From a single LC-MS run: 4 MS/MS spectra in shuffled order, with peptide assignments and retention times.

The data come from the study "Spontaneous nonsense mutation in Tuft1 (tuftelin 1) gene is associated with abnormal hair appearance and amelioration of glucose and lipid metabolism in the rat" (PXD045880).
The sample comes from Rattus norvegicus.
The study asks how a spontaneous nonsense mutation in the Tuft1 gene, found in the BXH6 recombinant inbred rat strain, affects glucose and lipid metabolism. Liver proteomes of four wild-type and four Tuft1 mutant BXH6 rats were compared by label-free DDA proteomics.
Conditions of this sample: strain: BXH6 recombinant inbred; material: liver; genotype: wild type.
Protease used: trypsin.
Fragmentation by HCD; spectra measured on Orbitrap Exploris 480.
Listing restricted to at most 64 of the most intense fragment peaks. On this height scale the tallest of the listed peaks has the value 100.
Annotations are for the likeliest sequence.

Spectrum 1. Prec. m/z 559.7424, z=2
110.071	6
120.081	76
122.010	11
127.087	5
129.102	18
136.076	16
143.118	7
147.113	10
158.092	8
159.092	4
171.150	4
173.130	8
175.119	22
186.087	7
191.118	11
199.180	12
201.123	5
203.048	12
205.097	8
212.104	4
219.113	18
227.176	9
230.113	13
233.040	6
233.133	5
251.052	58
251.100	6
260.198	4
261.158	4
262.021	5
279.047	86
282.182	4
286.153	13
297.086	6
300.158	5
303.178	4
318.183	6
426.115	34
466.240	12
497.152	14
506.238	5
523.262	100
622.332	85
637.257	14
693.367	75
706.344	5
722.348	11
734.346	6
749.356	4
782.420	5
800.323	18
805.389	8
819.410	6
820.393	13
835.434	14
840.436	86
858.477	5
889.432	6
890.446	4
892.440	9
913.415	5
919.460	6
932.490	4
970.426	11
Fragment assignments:
| m/z | ion |
|---|---|
| 523.26 | y4 |
| 840.44 | y7 |
| 279.05 | b2 |
| 622.33 | y5 |
| 120.08 | imm. F |
| 693.37 | y6 |
| 251.05 | a2 |
| 426.12 | b3 |
| 175.12 | y1 |
| 219.11 | FA internal |
| 136.08 | imm. Y |
| 497.15 | b4 |
| 286.15 | y2-NH3 |
| 466.24 | y3 |
| 191.12 | FA-CO internal |
| 122.01 | a1 |
| 158.09 | y1-NH3 |
| 318.18 | FAV internal |
| 506.24 | y4-NH3 |
| 303.18 | y2 |
Leading candidate: C[Methylthio]EFAVGYQR
P(correct): 99%
RT: 61.7 min

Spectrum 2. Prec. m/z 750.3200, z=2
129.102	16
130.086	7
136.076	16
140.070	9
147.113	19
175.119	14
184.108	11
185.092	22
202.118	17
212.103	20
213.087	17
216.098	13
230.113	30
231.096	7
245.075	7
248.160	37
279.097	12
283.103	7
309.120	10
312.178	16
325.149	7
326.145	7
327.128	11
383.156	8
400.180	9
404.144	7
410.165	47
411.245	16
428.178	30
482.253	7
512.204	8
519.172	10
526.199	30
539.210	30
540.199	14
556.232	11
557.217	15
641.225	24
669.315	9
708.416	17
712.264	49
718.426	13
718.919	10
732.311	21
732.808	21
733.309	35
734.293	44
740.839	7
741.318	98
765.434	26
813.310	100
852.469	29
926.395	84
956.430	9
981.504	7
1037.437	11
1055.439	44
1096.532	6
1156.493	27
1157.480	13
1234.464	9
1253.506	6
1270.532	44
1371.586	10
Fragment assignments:
| m/z | ion |
|---|---|
| 813.31 | y7 |
| 741.32 | p-H2O(2+) |
| 926.40 | y8 |
| 712.26 | y6 |
| 1055.44 | y9 |
| 1270.53 | y11 |
| 248.16 | y2 |
| 526.20 | y4 |
| 428.18 | b4-NH3 |
| 230.11 | b2 |
| 1156.49 | y10 |
| 641.23 | y5 |
| 212.10 | b2-H2O |
| 147.11 | y1 |
| 213.09 | b2-NH3 |
| 202.12 | a2 |
| 129.10 | y1-H2O |
| 557.22 | b5-NH3 |
| 216.10 | TN internal |
| 556.23 | b5-H2O |
| 327.13 | b3-NH3 |
| 1371.59 | y12 |
| 1234.46 | b11-H2O |
| 669.32 | b6-H2O |
| 956.43 | b9-H2O |
| 130.09 | y1-NH3 |
| 231.10 | TE internal |
| 326.15 | b3-H2O |
| 1253.51 | y11-NH3 |
Leading candidate: QTNTELTADC[Methylthio]ETK
P(correct): 99%
RT: 46.7 min

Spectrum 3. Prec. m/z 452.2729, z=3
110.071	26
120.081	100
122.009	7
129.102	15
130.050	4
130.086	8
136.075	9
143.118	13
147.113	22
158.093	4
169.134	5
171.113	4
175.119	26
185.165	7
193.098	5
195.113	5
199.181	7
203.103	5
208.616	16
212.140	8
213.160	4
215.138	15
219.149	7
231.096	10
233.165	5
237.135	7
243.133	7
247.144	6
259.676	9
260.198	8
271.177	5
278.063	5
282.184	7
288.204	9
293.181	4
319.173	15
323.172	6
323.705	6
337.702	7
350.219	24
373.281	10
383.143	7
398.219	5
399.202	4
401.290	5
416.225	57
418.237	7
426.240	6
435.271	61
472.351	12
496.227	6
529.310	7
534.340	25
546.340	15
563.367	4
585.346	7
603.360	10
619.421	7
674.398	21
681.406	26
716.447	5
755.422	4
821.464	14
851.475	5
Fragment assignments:
| m/z | ion |
|---|---|
| 120.08 | imm. F |
| 435.27 | y3 |
| 175.12 | y1 |
| 681.41 | y5 |
| 110.07 | imm. H |
| 534.34 | y4 |
| 350.22 | b3 |
| 674.40 | b6 |
| 546.34 | b5 |
| 821.46 | b7 |
| 288.20 | y2 |
| 337.70 | b6(2+) |
| 185.17 | a2 |
| 219.15 | FV-CO internal |
| 237.14 | VH internal |
| 247.14 | FV internal |
| 271.18 | y2-NH3 |
| 213.16 | b2 |
| 158.09 | y1-NH3 |
Leading candidate: LVHPVQFVFLR
P(correct): 99%
RT: 81.0 min

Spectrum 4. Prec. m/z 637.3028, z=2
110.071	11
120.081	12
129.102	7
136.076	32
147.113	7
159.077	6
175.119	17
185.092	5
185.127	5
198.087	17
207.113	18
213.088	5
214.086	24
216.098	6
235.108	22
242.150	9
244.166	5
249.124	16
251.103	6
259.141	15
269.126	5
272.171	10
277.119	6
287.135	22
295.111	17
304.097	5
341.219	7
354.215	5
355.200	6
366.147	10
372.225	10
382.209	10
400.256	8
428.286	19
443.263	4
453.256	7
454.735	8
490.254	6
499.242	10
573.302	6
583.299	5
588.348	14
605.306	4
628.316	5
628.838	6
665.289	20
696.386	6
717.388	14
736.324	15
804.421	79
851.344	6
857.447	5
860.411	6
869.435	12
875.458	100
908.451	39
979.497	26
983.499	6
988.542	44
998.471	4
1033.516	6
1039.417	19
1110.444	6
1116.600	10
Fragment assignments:
| m/z | ion |
|---|---|
| 908.45 | y8 |
| 979.50 | y9 |
| 175.12 | y1 |
| 295.11 | b2 |
| 120.08 | imm. F |
| 110.07 | imm. H |
| 366.15 | b3 |
| 454.74 | y8(2+) |
| 696.39 | y6 |
| 490.25 | y9(2+) |
| 583.30 | y5 |
| 605.31 | p-CH4SO(2+) |
Leading candidate: FM[Oxidation]APDIEAAHR
P(correct): 99%
Apparently also in the isolation window: GTGALASETQALR [z=2] - b2 159.08, b3 216.10, b4 287.14, y5 588.35, y6 717.39, y7 804.42, y8 875.46, y9 988.54, y11 1116.60
RT: 44.9 min